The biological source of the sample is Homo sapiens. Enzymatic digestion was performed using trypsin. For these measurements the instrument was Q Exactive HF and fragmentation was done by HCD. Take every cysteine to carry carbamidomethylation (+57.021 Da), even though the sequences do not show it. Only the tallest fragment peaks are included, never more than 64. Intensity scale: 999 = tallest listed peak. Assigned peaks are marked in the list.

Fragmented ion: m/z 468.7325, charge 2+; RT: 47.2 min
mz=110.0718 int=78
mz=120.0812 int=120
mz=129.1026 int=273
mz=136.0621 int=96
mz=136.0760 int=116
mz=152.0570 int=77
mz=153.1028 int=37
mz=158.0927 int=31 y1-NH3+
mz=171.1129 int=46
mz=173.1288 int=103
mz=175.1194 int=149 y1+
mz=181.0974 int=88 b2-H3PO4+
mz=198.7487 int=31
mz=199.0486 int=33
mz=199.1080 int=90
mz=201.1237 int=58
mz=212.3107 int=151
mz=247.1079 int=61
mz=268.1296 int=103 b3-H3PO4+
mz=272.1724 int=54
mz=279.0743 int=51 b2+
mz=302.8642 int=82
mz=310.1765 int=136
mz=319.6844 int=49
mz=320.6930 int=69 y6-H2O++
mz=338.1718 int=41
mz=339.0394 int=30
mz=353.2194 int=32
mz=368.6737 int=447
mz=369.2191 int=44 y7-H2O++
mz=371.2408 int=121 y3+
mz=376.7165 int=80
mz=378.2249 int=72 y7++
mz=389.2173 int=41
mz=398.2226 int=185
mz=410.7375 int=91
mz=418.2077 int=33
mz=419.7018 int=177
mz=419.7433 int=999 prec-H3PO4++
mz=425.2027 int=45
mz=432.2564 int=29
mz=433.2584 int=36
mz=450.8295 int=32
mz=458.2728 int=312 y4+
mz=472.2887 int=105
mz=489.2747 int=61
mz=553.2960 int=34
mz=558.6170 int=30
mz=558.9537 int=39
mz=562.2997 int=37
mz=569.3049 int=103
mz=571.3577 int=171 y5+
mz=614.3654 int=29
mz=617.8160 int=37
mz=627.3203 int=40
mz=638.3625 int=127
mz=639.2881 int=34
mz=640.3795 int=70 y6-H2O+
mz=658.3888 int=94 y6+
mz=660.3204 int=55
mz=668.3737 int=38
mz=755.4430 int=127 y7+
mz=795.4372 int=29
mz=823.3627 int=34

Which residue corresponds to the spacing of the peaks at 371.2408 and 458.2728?
That is a gap of 87.0320, so it matches serine (S) (residue mass 87.0320).

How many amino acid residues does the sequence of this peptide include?
It has 8 residues.

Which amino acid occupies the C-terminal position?
R (arginine).

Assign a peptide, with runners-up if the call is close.
  T[Phospho]PSISPVR [98%]

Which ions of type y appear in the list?
y1, y3, y4, y5, y6 and y7.

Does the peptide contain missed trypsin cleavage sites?
Zero.

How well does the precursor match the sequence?
The calculated m/z comes out at 468.7312, for an error of +2.9 ppm.

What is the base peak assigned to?
The signal at m/z 419.7433 corresponds to prec-H3PO4++, namely the whole peptide after loss of phosphoric acid.